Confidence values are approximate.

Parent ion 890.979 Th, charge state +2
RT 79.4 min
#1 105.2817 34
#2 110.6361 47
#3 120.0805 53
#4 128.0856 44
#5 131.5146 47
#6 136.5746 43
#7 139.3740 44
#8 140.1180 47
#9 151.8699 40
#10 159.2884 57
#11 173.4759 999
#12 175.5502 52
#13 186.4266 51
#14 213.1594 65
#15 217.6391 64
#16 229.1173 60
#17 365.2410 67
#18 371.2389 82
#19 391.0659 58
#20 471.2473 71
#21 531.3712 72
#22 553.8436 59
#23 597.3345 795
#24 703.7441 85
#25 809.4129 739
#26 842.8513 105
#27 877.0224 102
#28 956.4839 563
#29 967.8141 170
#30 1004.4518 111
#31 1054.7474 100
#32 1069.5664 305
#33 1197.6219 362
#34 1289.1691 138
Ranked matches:
1. LVEEIQLFPDPEPVR - 0.99
Modifications: none; Elemental formula: C82H129N19O25; Monoisotopic mass: 1779.9407 Da; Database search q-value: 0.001; Observed mass: 1779.943 Da
Fragment annotation:
y3	371.2389
y5	597.3345
y7	809.4129
y8	956.4839
y9	1069.5664
y10	1197.6219
b2	213.1594
b4	471.2473
internal-VE	229.1173
immonium F	120.0805

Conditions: Sample source (organism): Homo sapiens. Experimental condition: material: B lymphoblastoid cells (EBV-transformed), HLA-DQ8 immunopurified peptides; extract: anti-HLA-DQ immunoaffinity, acid elution. Protease digestion: not performed. For these measurements the instrument was Orbitrap Fusion.